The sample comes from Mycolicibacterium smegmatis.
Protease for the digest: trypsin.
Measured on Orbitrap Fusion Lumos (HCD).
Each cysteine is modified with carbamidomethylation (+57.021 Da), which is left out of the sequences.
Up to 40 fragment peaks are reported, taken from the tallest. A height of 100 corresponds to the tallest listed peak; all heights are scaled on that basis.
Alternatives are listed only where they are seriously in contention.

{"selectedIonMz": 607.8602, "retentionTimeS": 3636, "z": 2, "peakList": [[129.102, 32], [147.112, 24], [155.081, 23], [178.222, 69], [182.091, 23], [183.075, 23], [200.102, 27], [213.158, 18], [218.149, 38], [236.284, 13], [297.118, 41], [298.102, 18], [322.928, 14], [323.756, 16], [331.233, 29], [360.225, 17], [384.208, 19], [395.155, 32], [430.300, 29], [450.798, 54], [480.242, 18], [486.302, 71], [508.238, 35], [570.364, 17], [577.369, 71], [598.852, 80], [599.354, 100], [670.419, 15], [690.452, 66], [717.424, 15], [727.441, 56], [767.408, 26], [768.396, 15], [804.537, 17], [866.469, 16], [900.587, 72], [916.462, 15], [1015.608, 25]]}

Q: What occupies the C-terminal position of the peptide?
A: Lysine [K].

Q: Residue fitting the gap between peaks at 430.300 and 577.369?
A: A residue mass of 147.068, that of phenylalanine (F), matches the observed gap of 147.069.

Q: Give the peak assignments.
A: 129.102: y1-H2O, 147.112: y1, 182.091: b2-H2O, 183.075: b2-NH3, 200.102: b2, 213.158: int(VL), 218.149: y2, 297.118: b3-H2O, 298.102: b3-NH3, 331.233: y3, 360.225: int(LFV), 395.155: b4-NH3, 430.300: y4, 450.798: y8++, 508.238: b5-NH3, 570.364: int(PLLFV), 577.369: y5, 598.852: p-H2O++, 599.354: p-H2O++ isotope, 690.452: y6, 767.408: b7-H2O, 768.396: b7-NH3, 866.469: b8-H2O, 900.587: y8, 1015.608: y9

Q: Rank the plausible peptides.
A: QADPLLFVLAK
Match confidence: high, 99%

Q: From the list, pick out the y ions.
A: y1, y2, y3, y4, y5, y6, y8 and y9.

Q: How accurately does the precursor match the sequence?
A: The mass error is -1.0 ppm, as the calculated m/z is 607.8608.

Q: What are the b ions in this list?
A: b2.

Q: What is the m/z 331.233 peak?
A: m/z 331.233 is assigned as y3, that is, the last 3 residues (LAK), charge 1+.